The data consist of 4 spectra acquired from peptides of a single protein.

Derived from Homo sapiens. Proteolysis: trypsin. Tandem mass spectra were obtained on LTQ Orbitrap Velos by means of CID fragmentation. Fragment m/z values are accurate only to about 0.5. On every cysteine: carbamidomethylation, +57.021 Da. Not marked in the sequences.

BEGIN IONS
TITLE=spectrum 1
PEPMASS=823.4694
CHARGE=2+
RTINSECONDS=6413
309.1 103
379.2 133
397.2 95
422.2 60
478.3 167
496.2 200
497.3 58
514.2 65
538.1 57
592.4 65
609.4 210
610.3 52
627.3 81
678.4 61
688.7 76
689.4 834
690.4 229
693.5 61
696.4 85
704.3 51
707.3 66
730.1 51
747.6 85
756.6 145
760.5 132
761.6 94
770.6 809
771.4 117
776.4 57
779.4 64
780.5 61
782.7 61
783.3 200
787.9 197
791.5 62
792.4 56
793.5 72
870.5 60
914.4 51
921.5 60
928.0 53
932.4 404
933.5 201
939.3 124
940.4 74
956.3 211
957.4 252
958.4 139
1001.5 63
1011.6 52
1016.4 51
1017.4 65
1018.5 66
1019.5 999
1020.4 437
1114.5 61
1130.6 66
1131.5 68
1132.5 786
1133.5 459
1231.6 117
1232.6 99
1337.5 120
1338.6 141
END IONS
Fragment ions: 309.1 y3; 397.2 b4-H2O; 422.2 y4; 496.2 b5-H2O; 497.3 b5-H2O isotope; 514.2 b5; 592.4 y6; 609.4 b6-H2O; 627.3 b6; 689.4 y7; 690.4 y7 isotope; 696.4 b7-H2O; 914.4 y9-H2O; 932.4 y9; 933.5 y9 isotope; 939.3 b9-H2O; 957.4 b9; 958.4 b9 isotope; 1001.5 y10-H2O; 1019.5 y10; 1020.4 y10 isotope; 1114.5 y11-H2O; 1132.5 y11; 1133.5 y11 isotope; 1231.6 y12; 1232.6 y12 isotope; 1337.5 b13
Putative peptide: ELATVLSDQPGLLGPK[Label:13C(6)15N(2)]
Certainty: high
Also possible: none

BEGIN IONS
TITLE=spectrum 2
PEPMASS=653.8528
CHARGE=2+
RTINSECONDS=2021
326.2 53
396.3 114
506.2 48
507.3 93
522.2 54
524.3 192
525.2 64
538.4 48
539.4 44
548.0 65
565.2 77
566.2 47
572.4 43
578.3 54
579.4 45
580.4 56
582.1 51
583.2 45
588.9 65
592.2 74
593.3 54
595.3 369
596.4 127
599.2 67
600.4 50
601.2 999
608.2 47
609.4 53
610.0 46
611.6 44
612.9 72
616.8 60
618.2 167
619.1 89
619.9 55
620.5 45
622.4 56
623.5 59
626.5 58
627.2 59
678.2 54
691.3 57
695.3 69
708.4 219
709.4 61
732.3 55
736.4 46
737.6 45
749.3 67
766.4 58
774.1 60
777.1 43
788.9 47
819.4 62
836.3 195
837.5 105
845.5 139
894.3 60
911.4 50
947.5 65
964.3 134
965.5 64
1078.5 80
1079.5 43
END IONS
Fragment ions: 396.3 y3; 506.2 y4-H2O; 507.3 y4-NH3; 524.3 y4; 525.2 y4 isotope; 578.3 y5-NH3; 582.1 b5-NH3; 595.3 y5; 596.4 y5 isotope; 599.2 b5; 691.3 y6-NH3; 695.3 b6-NH3; 708.4 y6; 709.4 y6 isotope; 766.4 b7-NH3; 819.4 y7-NH3; 836.3 y7; 837.5 y7 isotope; 894.3 b8-NH3; 911.4 b8; 947.5 y8-NH3; 964.3 y8; 965.5 y8 isotope; 1078.5 y9; 1079.5 y9 isotope
Putative peptide: NNNQQLAQLQK[Label:13C(6)15N(2)]
Certainty: high
Also possible: none

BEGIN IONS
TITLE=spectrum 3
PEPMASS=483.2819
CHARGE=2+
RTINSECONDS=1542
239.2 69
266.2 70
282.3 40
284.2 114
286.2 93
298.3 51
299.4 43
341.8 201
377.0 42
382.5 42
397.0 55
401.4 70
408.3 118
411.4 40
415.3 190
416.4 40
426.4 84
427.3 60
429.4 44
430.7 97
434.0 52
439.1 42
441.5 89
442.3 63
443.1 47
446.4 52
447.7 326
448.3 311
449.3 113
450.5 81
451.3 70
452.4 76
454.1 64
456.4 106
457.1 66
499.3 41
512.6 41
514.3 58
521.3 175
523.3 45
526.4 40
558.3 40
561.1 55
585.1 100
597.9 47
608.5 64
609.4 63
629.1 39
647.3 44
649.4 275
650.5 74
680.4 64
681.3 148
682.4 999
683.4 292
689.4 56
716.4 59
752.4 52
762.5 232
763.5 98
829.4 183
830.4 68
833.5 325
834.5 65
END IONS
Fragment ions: 266.2 b2-H2O; 284.2 b2; 286.2 y2; 341.8 y6(2+); 415.3 y3; 416.4 y3 isotope; 452.4 b4; 514.3 y4; 585.1 y5; 680.4 b6; 682.4 y6; 683.4 y6 isotope; 829.4 y7; 830.4 y7 isotope
Putative peptide: K[Label:13C(6)15N(2)]FPAVETR[Label:13C(6)15N(4)]
Certainty: high
Also possible: none

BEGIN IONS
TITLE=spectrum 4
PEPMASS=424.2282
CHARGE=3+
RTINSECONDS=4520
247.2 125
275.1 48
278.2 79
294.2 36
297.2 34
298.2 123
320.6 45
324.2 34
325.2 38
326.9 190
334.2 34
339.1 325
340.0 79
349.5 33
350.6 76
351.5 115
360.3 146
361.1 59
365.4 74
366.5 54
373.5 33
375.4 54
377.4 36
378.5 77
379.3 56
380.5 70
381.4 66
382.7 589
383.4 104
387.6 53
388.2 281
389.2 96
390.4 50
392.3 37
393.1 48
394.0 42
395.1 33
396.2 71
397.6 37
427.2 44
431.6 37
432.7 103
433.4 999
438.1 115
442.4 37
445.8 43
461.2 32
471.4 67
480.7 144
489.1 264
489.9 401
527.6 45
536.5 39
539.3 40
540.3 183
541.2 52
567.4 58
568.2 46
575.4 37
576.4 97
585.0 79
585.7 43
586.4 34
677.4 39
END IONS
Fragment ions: 298.2 y2; 326.9 y8(3+); 339.1 y5(2+); 382.7 y6(2+); 388.2 b3-H2O; 389.2 b3-H2O isotope; 427.2 y3; 433.4 y7(2+); 480.7 y8-H2O(2+); 489.9 y8(2+); 540.3 y4; 541.2 y4 isotope; 677.4 y5
Putative peptide: EYLTSHLEIR[Label:13C(6)15N(4)]
Certainty: high
Also possible: none

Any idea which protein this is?
Nck-associated protein 1 (NCKAP1, Q9Y2A7).

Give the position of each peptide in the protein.
KFPAVETR (63-70), NNNQQLAQLQK (71-81), ELATVLSDQPGLLGPK (352-367), EYLTSHLEIR (706-715).

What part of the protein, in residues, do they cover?
That is 45 of 1128 residues, so 4%.